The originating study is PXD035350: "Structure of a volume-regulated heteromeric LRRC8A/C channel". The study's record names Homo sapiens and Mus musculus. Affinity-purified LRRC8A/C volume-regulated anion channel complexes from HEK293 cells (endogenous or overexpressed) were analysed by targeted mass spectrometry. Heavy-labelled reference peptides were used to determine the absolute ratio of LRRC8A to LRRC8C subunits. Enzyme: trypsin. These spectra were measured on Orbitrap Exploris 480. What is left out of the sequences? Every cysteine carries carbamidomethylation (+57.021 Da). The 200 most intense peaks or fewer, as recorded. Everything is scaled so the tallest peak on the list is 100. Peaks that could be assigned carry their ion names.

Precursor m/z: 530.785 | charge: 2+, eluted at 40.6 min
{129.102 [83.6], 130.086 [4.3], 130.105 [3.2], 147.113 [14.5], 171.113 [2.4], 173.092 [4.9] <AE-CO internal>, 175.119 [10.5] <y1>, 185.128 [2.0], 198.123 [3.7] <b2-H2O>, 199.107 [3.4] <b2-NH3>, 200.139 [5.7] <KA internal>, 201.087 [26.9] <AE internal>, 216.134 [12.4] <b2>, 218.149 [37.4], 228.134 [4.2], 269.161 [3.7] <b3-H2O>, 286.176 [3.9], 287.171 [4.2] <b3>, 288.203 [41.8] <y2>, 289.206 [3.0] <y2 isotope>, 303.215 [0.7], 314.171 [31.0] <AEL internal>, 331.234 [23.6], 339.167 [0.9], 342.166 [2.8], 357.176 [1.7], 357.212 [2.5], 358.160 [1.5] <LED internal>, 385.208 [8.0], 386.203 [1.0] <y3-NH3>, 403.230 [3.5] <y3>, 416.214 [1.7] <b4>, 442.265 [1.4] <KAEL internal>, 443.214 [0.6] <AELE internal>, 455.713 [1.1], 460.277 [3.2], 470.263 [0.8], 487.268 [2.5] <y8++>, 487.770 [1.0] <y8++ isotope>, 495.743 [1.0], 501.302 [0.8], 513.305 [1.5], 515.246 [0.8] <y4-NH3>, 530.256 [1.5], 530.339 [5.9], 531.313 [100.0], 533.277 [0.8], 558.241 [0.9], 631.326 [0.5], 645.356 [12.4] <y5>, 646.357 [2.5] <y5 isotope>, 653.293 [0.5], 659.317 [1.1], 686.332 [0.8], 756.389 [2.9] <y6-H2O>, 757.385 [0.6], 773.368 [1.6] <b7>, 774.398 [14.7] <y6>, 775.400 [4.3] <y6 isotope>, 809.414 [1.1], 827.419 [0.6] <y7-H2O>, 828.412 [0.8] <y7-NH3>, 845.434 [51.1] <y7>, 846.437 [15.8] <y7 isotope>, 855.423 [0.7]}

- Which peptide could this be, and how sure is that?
  - SKAELEDLR 99%

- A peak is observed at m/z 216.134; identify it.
  m/z 216.134 is assigned as b2, that is, the first 2 residues (SK), charge 1+.

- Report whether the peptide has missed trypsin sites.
  The peptide has 1, after K2.